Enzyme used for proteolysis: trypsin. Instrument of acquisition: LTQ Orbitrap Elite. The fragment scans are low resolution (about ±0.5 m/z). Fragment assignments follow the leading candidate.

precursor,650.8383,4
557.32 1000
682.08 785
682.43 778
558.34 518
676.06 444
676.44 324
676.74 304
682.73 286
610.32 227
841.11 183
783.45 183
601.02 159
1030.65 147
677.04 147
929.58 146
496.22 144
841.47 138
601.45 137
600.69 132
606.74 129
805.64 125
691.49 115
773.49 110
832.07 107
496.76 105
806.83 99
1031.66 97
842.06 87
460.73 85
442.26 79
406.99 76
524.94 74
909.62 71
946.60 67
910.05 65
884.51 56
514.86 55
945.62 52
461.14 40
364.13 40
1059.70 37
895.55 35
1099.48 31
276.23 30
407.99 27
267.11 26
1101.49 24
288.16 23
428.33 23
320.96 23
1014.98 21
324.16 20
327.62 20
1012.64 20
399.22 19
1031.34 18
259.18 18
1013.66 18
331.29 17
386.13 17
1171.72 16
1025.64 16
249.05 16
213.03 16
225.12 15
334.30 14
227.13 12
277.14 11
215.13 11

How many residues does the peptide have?
24 residues in total.

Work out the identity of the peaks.
557.32 [b5], 682.08 [y19+++], 676.74 [b19+++], 610.32 [b11++ or b17+++], 841.11 [y16++], 783.45 [b7], 1030.65 [y10], 929.58 [y9], 496.22 [b9++], 606.74 [y17+++], 805.64 [y15++], 691.49 [y13++], 773.49 [y7], 832.07 [y16-H2O++], 460.73 [b8++], 442.26 [b4], 909.62 [y17++], 331.29 [y3]

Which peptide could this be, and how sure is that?
VRADDPEHALDTLHTGVEAIEALK
ID confidence: confident, 99%

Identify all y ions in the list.
y3, y7, y9, y10, y13, y15, y16, y17 and y19.

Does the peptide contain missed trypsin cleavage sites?
Yes: after R2 (1 in all).

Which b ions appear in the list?
b4, b5, b7, b8, b9 and b19.

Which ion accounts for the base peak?
The identity of the m/z 557.32 peak is b5: the first 5 residues (VRADD), charge 1+.